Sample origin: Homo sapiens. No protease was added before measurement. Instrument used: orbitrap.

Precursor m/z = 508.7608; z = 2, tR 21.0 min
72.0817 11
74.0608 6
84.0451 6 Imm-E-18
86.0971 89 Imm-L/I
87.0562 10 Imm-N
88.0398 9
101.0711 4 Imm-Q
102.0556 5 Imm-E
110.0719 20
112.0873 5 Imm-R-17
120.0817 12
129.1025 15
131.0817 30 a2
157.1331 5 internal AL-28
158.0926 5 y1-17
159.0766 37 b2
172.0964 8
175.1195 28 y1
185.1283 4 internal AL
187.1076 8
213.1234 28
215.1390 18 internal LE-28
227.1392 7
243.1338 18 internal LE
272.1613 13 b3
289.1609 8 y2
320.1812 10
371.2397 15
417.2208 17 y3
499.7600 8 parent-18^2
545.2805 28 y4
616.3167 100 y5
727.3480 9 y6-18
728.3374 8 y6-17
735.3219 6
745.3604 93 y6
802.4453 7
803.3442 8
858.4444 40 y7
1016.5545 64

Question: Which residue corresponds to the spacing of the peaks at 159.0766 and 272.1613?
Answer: A gap of 113.0847 fits leucine or isoleucine (L/I), residue mass 113.0841.

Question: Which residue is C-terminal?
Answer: Arginine (R)

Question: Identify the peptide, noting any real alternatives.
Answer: SALEAQQNR, firm

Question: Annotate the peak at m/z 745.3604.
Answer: The signal at m/z 745.3604 corresponds to y6, namely the last 6 residues (EAQQNR), charge 1+.

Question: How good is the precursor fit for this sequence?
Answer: That is an error of +2.3 ppm, since the calculated m/z is 508.7596.

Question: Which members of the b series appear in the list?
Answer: b2 and b3.

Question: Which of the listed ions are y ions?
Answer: y1, y2, y3, y4, y5, y6 and y7.